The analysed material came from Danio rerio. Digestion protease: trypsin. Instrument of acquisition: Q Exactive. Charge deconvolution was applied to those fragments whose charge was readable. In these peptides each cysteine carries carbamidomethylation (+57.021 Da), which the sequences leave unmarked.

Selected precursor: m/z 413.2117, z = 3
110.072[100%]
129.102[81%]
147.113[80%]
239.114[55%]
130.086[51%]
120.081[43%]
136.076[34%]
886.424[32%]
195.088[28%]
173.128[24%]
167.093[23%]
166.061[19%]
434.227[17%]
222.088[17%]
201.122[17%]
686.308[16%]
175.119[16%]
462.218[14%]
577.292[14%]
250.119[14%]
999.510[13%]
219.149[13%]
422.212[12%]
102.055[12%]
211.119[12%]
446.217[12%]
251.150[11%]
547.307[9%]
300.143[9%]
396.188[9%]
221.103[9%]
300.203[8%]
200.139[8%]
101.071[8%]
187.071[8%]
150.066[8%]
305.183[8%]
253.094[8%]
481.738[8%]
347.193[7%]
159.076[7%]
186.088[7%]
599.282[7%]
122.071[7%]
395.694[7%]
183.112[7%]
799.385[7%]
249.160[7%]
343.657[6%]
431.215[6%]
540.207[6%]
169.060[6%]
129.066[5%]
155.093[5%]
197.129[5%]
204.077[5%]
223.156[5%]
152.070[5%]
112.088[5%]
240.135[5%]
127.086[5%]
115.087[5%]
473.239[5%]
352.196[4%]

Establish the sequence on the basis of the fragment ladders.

The precursor at m/z 413.2117 with charge 3+ has a neutral mass of 1236.613 Da.

y fragments, read from the C-terminus, starting with one water and one proton (19.018):
y1 147.113: +128.095 = K
y3 347.193: +200.080 = a gap (could be A + E, in either order)
y4 462.218: +115.025 = D
y5 599.282: +137.064 = H
y6 686.308: +87.026 = S
y7 799.385: +113.077 = L/I
y8 886.424: +87.039 = S
y9 999.510: +113.086 = L/I
Whole peptide (MH+) minus the last y ion: 238.11 = a gap (could be H + T, in either order)

From a start of one proton (1.007), the b ions read from the N-terminal end:
b2 239.114: +238.107 = a gap (could be H + T, in either order)
b3 352.196: +113.082 = L/I

Reading, N- to C-terminus: [gap 238.107]LSLSHD[gap 200.080]K (unresolved stretches are given as masses). Leu and Ile weigh the same, so both are written L.

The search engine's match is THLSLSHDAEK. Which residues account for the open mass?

TH accounts for the 238.107 gap (calc. 238.107).
AE accounts for the 200.080 gap (calc. 200.080).
Total: 1236.610 Da calculated, 1236.613 Da from the precursor.

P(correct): 99%
Fragment matches: 147.113: y1, 347.193: y3, 462.218: y4, 599.282: y5, 300.143: y5++, 686.308: y6, 343.657: y6++, 799.385: y7, 886.424: y8, 999.510: y9, 239.114: b2, 352.196: b3, 446.217: b8++, 481.738: b9++, 129.102: y1-H2O, 130.086: y1-NH3, 221.103: b2-H2O, 211.119: a2, 159.076: int. DA-CO, 173.128: int. LS-CO, 183.112: int. LS-H2O, 187.071: int. DA, 201.122: int. LS, 223.156: int. HL-CO, 251.150: int. HL, 253.094: int. HD, 102.055: imm(E), 110.072: imm(H)